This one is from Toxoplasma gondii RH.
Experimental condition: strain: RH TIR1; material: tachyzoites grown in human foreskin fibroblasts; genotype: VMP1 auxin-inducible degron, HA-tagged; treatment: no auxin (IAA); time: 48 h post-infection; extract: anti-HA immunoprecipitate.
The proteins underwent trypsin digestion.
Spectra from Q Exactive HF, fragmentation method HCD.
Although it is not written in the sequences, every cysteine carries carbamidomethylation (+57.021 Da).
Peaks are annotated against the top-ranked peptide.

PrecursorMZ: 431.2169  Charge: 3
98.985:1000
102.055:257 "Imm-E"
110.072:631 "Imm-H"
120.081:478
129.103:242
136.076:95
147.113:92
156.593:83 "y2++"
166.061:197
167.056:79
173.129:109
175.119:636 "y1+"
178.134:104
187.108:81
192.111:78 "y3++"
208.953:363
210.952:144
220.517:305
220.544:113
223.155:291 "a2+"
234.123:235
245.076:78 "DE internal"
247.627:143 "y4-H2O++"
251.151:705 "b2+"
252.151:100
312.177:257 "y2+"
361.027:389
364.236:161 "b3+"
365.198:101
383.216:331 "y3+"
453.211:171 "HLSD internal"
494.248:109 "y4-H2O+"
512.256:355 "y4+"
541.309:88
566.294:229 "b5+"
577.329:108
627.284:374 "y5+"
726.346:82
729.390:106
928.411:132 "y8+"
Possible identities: {"LHLSDVDEAHR": "99%"}
Elemental formula: C54H86N18O19
Mass error: -2.2 ppm
Intensity explained: 52%
Bond coverage: 8 of 10
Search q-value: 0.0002
Species: Toxoplasma gondii
Observed mass: 1290.629 Da